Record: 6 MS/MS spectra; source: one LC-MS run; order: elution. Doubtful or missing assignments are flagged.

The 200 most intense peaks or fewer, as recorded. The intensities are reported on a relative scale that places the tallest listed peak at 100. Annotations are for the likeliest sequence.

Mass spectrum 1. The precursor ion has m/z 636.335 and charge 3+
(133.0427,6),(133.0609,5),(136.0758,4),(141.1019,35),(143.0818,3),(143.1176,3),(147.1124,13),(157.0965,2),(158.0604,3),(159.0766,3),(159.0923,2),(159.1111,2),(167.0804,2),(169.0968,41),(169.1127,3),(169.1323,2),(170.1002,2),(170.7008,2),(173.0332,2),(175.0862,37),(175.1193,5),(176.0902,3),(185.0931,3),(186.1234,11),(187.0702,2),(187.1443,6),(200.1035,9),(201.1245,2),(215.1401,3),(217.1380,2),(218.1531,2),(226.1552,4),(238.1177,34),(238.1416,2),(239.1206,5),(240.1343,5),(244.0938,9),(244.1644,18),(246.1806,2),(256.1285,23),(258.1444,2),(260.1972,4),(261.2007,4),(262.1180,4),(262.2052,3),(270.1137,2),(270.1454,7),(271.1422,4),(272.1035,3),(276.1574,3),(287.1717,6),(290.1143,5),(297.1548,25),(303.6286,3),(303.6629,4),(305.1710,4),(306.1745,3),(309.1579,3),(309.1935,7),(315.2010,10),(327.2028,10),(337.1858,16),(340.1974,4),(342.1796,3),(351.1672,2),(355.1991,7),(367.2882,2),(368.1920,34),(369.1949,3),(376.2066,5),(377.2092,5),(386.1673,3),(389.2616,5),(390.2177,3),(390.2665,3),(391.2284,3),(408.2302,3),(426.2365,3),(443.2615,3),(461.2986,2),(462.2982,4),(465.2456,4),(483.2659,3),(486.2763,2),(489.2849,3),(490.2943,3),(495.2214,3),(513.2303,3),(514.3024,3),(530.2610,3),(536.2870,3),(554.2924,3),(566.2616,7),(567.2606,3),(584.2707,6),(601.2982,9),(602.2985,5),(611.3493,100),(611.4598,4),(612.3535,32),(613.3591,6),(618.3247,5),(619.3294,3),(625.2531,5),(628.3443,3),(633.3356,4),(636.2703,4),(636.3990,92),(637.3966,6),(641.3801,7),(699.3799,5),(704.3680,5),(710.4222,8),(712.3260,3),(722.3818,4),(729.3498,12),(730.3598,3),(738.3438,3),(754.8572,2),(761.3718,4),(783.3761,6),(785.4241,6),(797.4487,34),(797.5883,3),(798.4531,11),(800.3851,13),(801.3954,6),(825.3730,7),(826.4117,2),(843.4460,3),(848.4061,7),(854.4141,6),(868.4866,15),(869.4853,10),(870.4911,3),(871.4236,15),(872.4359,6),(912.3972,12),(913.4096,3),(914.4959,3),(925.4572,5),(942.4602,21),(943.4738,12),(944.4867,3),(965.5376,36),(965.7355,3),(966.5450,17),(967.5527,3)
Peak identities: y1 at 147.1124, y2-H2O at 226.1552, int(PAS-H2O) at 238.1177, int(PAS-H2O) 13C at 239.1206, int(AAP) at 240.1343, b2 at 244.0938, y2 at 244.1644, int(PAS) at 256.1285, int(ASV) at 258.1444, int(PAQ) at 297.1548, y3 at 315.2010, int(PASV) at 355.1991, int(PAQA) at 368.1920, int(PAQA) 13C at 369.1949, y8-H2O^2 at 390.2177, y4-NH3 at 426.2365, y4 at 443.2615, int(PAQAP) at 465.2456, b4-NH3 at 513.2303, y5 at 514.3024, b4 at 530.2610, b5-NH3 at 584.2707, b5 at 601.2982, b5 13C at 602.2985, y6 at 611.3493, y6 13C at 612.3535, y6 13C2 at 613.3591, y7 at 710.4222, b6-NH3 at 712.3260, b6 at 729.3498, b6 13C at 730.3598, y8 at 797.4487, y8 13C at 798.4531, b7 at 800.3851, b7 13C at 801.3954, y9 at 868.4866, y9 13C at 869.4853, y9 13C2 at 870.4911, b8 at 871.4236, b9 at 942.4602, y10 at 965.5376, y10 13C at 966.5450, y10 13C2 at 967.5527
Top candidate: DQTK[Carbamidomethyl]AQAAAPASVPAQAPK
Chance of being right: 70%
Alternatives: none of these 30%
Neutral mass: 1905.983 Da

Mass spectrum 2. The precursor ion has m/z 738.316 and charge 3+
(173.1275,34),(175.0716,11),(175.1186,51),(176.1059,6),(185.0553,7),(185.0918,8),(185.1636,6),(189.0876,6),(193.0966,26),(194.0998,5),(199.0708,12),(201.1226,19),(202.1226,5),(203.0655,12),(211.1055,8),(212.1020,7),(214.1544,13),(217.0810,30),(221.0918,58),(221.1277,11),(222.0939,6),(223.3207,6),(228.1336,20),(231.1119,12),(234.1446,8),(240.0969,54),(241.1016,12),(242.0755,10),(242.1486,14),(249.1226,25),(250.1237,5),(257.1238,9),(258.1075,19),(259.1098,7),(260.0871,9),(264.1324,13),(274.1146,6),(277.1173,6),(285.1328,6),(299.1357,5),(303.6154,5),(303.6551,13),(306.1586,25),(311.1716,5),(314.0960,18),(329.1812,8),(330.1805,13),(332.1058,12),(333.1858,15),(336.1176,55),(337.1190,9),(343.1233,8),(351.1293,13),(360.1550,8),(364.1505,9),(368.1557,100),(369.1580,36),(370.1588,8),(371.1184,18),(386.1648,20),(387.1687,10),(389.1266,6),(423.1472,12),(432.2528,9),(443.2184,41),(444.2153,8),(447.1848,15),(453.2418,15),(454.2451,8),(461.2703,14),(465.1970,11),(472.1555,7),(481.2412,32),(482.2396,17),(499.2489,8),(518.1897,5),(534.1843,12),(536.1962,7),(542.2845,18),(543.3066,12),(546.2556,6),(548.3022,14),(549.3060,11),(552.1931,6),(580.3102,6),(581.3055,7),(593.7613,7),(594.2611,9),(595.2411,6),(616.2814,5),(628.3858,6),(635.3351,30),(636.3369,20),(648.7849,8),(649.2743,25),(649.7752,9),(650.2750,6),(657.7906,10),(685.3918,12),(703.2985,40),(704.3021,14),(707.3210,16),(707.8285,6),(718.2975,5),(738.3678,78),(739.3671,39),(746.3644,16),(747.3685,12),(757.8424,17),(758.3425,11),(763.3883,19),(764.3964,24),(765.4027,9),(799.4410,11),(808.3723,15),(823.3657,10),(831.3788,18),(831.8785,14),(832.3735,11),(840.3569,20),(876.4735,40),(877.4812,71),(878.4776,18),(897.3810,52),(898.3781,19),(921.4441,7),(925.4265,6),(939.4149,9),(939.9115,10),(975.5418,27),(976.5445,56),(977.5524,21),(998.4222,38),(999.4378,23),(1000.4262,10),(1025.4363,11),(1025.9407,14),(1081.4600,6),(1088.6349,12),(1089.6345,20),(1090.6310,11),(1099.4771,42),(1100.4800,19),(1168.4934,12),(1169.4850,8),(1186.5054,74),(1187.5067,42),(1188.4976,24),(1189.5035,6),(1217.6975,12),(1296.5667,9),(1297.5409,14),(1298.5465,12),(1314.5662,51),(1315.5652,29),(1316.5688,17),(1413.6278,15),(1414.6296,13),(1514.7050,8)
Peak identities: -
Top candidate: no peptide assigned
Neutral mass: 2211.926 Da

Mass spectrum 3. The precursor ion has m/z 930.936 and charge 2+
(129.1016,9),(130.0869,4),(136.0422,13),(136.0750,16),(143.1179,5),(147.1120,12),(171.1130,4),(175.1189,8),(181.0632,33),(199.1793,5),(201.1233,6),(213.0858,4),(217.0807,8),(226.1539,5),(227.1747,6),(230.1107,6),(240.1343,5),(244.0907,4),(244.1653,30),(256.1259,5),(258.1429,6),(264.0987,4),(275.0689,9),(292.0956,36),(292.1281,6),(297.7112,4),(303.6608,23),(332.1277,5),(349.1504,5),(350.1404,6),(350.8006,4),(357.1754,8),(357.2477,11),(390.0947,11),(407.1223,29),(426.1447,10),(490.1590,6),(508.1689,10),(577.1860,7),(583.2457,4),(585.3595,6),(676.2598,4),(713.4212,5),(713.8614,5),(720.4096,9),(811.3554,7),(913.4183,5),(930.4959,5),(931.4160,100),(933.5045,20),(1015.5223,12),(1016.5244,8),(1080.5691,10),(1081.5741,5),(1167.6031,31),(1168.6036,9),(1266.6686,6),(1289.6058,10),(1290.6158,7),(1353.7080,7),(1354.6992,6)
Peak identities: y1-H2O at 129.1016, y1-NH3 at 130.0869, a1 at 136.0422, imm. Y at 136.0750, y1 at 147.1120, int(DT) at 217.0807, y2-H2O at 226.1539, int(QD) at 244.0907, y2 at 244.1653, a2 at 264.0987, b2-NH3 at 275.0689, b2 at 292.0956, int(YQ) at 292.1281, int(GYQ) at 349.1504, int(QLD) at 357.1754, y3 at 357.2477, b3-NH3 at 390.0947, b3 at 407.1223, b4-H2O at 490.1590, b4 at 508.1689, b5-H2O at 577.1860, y5 at 585.3595, b6-H2O at 676.2598, y6 at 713.4212, y8 at 933.5045, y9 at 1080.5691, y9 13C at 1081.5741, y10 at 1167.6031, y10 13C at 1168.6036, y11 at 1266.6686, y12 at 1353.7080
Top candidate: M[Dioxidation]QDTSVSFGYQLDLPK
Chance of being right: 85%
Alternatives: none of these 15%
Modifications: dioxidation on M1
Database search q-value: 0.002
Protein: Mitochondrial import receptor subunit TOM40 homolog (TOMM40, O96008)
Neutral mass: 1859.857 Da

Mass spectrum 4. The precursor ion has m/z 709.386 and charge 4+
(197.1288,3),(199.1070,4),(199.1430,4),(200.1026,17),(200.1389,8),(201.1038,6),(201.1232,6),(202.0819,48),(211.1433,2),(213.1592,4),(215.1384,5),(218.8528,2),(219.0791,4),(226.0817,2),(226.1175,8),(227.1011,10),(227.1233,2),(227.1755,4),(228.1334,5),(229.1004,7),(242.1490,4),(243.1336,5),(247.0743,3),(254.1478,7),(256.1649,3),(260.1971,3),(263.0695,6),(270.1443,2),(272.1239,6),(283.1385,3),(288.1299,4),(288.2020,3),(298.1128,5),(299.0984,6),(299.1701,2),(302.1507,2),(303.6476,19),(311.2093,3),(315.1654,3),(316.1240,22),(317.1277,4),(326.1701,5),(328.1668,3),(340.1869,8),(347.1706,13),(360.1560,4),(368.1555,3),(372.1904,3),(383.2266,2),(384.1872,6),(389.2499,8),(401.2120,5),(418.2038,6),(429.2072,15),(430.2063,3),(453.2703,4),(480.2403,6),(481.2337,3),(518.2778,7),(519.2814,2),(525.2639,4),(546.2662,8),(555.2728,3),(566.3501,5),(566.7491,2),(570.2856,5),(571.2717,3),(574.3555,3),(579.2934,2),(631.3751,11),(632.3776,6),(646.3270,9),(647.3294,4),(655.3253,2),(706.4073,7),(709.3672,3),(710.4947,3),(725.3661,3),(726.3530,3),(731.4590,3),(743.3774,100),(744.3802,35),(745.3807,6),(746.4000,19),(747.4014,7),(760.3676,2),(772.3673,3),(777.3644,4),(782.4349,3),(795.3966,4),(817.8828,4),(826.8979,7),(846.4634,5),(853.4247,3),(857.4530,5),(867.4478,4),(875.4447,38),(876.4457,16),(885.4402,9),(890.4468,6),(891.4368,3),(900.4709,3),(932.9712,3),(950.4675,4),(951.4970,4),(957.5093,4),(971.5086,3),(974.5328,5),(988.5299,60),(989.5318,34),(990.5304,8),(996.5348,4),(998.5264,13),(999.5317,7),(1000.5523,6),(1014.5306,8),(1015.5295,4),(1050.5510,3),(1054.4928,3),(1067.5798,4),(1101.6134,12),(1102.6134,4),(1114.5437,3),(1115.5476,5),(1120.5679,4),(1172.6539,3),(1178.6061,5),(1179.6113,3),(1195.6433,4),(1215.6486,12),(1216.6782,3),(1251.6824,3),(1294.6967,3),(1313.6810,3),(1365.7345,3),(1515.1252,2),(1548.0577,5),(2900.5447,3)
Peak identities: -
Top candidate: no reliable match
Neutral mass: 2833.515 Da

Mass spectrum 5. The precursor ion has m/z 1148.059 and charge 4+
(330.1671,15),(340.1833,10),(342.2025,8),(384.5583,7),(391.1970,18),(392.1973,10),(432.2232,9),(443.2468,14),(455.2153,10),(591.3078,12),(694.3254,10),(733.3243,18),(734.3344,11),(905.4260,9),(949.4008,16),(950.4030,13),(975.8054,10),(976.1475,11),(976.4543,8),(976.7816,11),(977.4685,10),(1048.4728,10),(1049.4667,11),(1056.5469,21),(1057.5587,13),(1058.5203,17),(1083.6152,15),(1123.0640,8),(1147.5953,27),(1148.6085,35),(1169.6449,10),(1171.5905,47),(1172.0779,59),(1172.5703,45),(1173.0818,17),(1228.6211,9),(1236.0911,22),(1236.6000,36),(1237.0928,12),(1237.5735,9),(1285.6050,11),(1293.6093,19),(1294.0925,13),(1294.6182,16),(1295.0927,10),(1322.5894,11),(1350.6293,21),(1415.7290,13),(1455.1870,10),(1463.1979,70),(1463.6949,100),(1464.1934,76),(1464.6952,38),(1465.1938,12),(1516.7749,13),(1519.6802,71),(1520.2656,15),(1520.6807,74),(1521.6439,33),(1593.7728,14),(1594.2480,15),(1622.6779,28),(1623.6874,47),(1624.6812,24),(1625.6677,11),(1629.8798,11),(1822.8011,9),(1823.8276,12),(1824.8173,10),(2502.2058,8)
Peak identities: b3 at 330.1671, int(LPE) at 340.1833, int(DLL) at 342.2025, int(SGVF) at 391.1970, int(SGVF) 13C at 392.1973, b4 at 443.2468, int(PELD) at 455.2153, y24^3 at 975.8054, y24^3 13C at 976.1475, y17^2 at 1058.5203, y18^2 at 1123.0640, y19^2 at 1171.5905, y20^2 at 1236.0911, y20^2 13C at 1236.6000, y20^2 13C2 at 1237.0928, b13-H2O at 1285.6050, y21^2 at 1293.6093, y24^2 at 1463.1979, y24^2 13C at 1463.6949, y24^2 13C2 at 1464.1934, y24^2 13C3 at 1464.6952
Top candidate: TDLLLDSESQGSGVFLPELDEPEYC[Carbamidomethyl]NAQNTALWELHALRR picked at isotope +2
Chance of being right: 60%
Alternatives: none of these 40%
Neutral mass: 4588.207 Da (M+2 peak)

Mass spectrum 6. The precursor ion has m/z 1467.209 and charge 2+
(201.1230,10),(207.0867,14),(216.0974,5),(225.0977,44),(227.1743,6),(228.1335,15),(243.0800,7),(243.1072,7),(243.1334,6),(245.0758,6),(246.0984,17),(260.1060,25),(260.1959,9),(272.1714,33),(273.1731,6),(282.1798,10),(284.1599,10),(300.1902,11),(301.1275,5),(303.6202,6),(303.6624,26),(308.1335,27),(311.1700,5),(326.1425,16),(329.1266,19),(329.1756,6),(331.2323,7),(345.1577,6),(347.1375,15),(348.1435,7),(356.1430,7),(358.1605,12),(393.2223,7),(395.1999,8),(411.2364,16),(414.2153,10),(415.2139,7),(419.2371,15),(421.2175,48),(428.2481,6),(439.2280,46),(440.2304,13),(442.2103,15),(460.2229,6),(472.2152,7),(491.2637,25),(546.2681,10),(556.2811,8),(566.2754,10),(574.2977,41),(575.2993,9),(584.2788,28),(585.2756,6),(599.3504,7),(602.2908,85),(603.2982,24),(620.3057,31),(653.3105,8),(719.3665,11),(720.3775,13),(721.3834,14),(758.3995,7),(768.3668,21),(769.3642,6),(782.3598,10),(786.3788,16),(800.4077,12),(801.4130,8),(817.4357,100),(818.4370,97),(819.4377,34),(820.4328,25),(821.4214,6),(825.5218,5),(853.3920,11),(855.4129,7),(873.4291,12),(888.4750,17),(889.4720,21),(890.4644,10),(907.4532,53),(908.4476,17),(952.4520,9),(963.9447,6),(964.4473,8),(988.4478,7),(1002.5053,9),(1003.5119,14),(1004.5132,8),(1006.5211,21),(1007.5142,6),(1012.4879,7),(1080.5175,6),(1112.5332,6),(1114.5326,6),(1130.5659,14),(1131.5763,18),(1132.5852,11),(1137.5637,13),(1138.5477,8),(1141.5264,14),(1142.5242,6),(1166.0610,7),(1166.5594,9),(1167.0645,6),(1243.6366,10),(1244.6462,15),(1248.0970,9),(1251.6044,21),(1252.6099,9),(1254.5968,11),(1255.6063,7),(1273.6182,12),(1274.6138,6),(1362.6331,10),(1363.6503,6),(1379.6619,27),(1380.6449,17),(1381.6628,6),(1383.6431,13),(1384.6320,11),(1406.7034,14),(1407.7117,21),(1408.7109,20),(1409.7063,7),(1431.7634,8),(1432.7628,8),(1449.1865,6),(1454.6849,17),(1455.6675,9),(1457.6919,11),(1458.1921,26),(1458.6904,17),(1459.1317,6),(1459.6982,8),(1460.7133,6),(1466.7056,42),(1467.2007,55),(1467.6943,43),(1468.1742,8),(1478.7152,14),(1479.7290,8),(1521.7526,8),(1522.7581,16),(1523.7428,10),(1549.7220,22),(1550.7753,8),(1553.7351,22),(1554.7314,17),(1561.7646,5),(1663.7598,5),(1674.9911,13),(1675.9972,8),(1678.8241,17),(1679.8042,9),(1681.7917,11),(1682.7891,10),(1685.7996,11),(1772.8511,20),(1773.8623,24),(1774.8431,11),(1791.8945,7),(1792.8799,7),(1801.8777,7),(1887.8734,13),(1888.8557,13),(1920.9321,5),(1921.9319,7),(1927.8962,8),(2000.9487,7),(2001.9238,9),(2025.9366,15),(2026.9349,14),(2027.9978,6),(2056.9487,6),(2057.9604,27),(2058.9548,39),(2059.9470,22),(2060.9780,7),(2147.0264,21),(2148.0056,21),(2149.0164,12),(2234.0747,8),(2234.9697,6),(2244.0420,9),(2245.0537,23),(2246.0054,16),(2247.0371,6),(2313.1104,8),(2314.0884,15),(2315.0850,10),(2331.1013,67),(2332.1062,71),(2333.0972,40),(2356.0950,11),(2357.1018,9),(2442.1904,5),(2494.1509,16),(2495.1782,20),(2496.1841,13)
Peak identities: int(TV) at 201.1230, b2-H2O at 207.0867, b2 at 225.0977, int(VQ) at 228.1335, int(QN) at 243.1072, int(EL) at 243.1334, y2 at 260.1959, b3-H2O at 308.1335, b3 at 326.1425, y3 at 331.2323, int(NMV) at 345.1577, int(PEE) at 356.1430, a4 at 411.2364, b4-H2O at 421.2175, b4 at 439.2280, b4 13C at 440.2304, y4 at 491.2637, a5 at 574.2977, a5 13C at 575.2993, b5-H2O at 584.2788, b5 at 602.2908, b5 13C at 603.2982, y5 at 620.3057, int(PSPEEL) at 653.3105, y6 at 719.3665, b7-H2O at 768.3668, b7-H2O 13C at 769.3642, b7 at 786.3788, y8 at 907.4532, y17-NH3^2 at 952.4520, b17^2 at 963.9447, b17^2 13C at 964.4473, y9 at 1006.5211, b9 at 1012.4879, y10 at 1137.5637, b10 at 1141.5264, b10 13C at 1142.5242, y21^2 at 1166.0610, y21^2 13C at 1166.5594, y21^2 13C2 at 1167.0645, y11 at 1251.6044, y11 13C at 1252.6099, b11 at 1254.5968, b11 13C at 1255.6063, y12-NH3 at 1362.6331, y12 at 1379.6619, b12 at 1383.6431, b13 at 1454.6849, precursor-H2O^2 at 1457.6919, precursor-NH3^2 at 1458.1921, precursor-NH3^2 13C at 1458.6904, precursor^2 at 1466.7056, precursor^2 13C at 1467.2007, precursor^2 13C2 at 1467.6943, y13 at 1478.7152, y13 13C at 1479.7290, b14 at 1553.7351, b14 13C at 1554.7314, y15 at 1678.8241, b15 at 1681.7917, b15 13C at 1682.7891, y16-H2O at 1773.8623, y16-NH3 at 1774.8431, y16 at 1791.8945, y17 at 1920.9321, y17 13C at 1921.9319, b18 at 2025.9366, b18 13C at 2026.9349, y19 at 2147.0264, y20 at 2234.0747, b21 at 2313.1104, y21-NH3 at 2314.0884, y21-NH3 13C at 2315.0850, y21 at 2331.1013, y21 13C at 2332.1062, y21 13C2 at 2333.0972, y22 at 2494.1509
Top candidate: HSTIYPSPEELEAVQNMVSTVEC[Carbamidomethyl]ALK picked at isotope +1
Chance of being right: 99%
Alternatives: none
Modifications: carbamidomethylation on C23
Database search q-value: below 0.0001
Protein: Spermatid perinuclear RNA-binding protein (STRBP, Q96SI9)
Neutral mass: 2932.403 Da (M+1 peak)

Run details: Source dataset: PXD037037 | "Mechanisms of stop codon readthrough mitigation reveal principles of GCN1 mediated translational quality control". The study covers Caenorhabditis elegans and Homo sapiens. Digestion protease: trypsin. Spectra from Q Exactive HF, fragmentation method HCD.